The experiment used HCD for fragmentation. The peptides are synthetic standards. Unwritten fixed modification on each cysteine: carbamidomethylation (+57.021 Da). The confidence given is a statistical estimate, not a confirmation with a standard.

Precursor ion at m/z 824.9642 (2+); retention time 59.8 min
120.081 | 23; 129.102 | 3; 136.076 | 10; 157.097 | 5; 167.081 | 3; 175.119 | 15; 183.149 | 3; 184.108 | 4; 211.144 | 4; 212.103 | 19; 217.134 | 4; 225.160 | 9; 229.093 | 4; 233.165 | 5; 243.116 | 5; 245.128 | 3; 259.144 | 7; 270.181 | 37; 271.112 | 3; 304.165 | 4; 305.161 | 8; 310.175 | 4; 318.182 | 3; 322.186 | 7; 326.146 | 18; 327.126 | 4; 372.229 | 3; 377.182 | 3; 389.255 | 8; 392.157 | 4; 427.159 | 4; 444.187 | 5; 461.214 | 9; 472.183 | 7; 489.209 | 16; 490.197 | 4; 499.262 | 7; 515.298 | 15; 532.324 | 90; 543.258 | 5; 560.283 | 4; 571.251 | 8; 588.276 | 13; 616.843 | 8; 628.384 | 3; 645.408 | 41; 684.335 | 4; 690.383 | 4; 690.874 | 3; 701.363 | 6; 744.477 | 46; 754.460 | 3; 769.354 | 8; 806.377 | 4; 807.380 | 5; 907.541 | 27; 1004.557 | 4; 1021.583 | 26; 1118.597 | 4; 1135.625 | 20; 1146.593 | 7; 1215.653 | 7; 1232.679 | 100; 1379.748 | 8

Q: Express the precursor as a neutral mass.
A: The expression (m/z − 1.00728) × 2 evaluates to 1647.914 Da.

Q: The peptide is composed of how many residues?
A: It contains 14 residues.

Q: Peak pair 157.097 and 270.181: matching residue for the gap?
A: The two peaks differ by 113.084; this matches leucine or isoleucine (L/I), residue mass 113.084.

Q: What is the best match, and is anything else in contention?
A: {"VGIFPNNYVIPIFR": 0.99}

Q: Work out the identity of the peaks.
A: 120.081 imm. F | 129.102 a2 | 136.076 imm. Y | 157.097 b2 | 175.119 y1 | 183.149 internal-IP-28 | 184.108 internal-PN-28 | 211.144 internal-IP | 212.103 internal-PN | 217.134 internal-FP-28 | 229.093 internal-NN | 245.128 internal-FP | 270.181 b3 | 305.161 y2-17 | 318.182 internal-GIF | 322.186 y2 | 326.146 internal-PNN | 377.182 internal-NYV | 392.157 internal-NNY | 489.209 internal-PNNY | 515.298 y4-17 | 532.324 y4 | 588.276 internal-PNNYV | 616.843 y10^2+ | 628.384 y5-17 | 645.408 y5 | 690.383 y11^2+ | 701.363 internal-PNNYVI | 744.477 y6 | 907.541 y7 | 1004.557 y8-17 | 1021.583 y8 | 1118.597 y9-17 | 1135.625 y9 | 1215.653 y10-17 | 1232.679 y10 | 1379.748 y11